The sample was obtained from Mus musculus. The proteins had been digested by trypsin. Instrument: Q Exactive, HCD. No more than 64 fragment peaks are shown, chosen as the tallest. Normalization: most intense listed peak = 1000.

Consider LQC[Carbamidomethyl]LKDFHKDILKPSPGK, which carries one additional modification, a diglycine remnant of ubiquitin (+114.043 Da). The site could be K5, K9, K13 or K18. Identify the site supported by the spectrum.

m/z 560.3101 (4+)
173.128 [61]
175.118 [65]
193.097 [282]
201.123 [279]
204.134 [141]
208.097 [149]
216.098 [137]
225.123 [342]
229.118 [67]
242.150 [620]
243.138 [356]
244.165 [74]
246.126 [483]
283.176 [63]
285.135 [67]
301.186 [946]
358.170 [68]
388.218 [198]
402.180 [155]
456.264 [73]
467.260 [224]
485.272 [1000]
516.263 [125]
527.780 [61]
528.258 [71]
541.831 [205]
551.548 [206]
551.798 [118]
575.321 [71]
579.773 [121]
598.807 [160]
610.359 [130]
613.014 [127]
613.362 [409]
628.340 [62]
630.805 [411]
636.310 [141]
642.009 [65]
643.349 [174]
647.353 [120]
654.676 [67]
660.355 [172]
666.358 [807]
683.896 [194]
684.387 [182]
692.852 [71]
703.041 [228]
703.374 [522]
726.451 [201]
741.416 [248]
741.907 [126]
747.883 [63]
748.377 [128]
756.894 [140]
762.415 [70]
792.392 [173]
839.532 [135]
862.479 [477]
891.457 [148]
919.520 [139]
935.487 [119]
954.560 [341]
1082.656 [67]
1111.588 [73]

The position is K5, as in LQC[Carbamidomethyl]LK[GG]DFHKDILKPSPGK. Localization to K5 is in line with y10 2+ at 541.831, y12 2+ at 683.896 and y13 2+ at 741.416; localization to K9 is not. It is K5, and not K13, that fits y6 at 613.362, y13 2+ at 741.416 and y9 at 954.560. The observation of y3 at 301.186, y5 at 485.272 and y6 at 613.362 is consistent with K5 and inconsistent with K18.

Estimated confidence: probable
Assignments: 485.272 y5, 301.186 y3, 666.358 y16 3+, 242.150 b2, 862.479 y14 2+, 613.362 y6, 243.138 y5 2+, 225.123 b2-NH3, 954.560 y9, 201.123 internal DI-CO, 741.416 y13 2+, 467.260 y5-H2O, 541.831 y10 2+, 726.451 y7, 388.218 y4, 683.896 y12 2+, 402.180 b3, 204.134 y2, 839.532 y8, 610.359 y11 2+, 748.377 b11-NH3 2+, 613.014 y15 3+, 516.263 internal C[Carbamidomethyl]LK[GG], 456.264 y12 3+, 575.321 y14 3+, 528.258 internal DFHK, 358.170 internal K[GG]D, 229.118 internal DI, 285.135 internal FH, 1082.656 y10, 747.883 b11-H2O 2+, 283.176 y3-H2O